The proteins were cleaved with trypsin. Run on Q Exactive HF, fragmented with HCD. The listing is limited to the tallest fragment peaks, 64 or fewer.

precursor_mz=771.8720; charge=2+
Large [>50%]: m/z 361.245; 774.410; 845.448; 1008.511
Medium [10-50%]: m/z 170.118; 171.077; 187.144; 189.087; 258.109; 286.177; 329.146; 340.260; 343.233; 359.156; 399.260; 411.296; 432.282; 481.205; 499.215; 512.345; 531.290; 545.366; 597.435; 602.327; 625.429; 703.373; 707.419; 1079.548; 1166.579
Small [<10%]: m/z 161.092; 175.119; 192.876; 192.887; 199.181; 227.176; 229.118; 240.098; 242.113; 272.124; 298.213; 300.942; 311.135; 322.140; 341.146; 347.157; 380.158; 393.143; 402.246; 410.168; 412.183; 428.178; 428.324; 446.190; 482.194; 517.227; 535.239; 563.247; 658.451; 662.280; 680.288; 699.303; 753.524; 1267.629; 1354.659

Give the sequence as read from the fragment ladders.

The uncharged mass of the precursor at m/z 771.8720 (2+) is 1541.729 Da.

y ions in order from the C-terminus, measured from water plus a proton (19.018):
y1 175.119: +156.101 = R
y3 402.246: +227.127 = a gap that fits A + R, or L/I + N, or Q + V (order open)
y4 531.290: +129.044 = E
y5 602.327: +71.037 = A
y6 703.373: +101.046 = T
y7 774.410: +71.037 = A
y8 845.448: +71.038 = A
y9 1008.511: +163.063 = Y
y10 1079.548: +71.037 = A
y11 1166.579: +87.031 = S
y12 1267.629: +101.050 = T
y13 1354.659: +87.030 = S
Last y -> MH+ (whole peptide): 188.08 = a gap that fits G + M, or S + T (order open)

Stepping through the b ions from the N-terminus, beginning from a proton (1.007):
b2 189.087: +188.080 = a gap that fits G + M, or S + T (order open)
b(n) 535.239: +346.152 = an open gap

So far the sequence reads {188.080}STSAYAATAE{227.127}R, with masses in place of the unread parts.

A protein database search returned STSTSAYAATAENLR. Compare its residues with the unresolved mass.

188.080 Da is ST, whose residues add up to 188.080.
227.127 Da is NL, whose residues add up to 227.127.
Its calculated mass is 1541.732 Da, and the precursor gives 1541.729.

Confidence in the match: 99%
Matched peaks:
161.09  a2
171.08  b2-H2O
175.12  y1
189.09  b2
258.11  b3-H2O
322.14  internal-SAY
347.16  internal-STSA
359.16  b4-H2O
402.25  y3
446.19  b5-H2O
517.23  b6-H2O
531.29  y4
535.24  b6
602.33  y5
680.29  b7-H2O
703.37  y6
774.41  y7
845.45  y8
1008.51  y9
1079.55  y10
1166.58  y11
1267.63  y12
1354.66  y13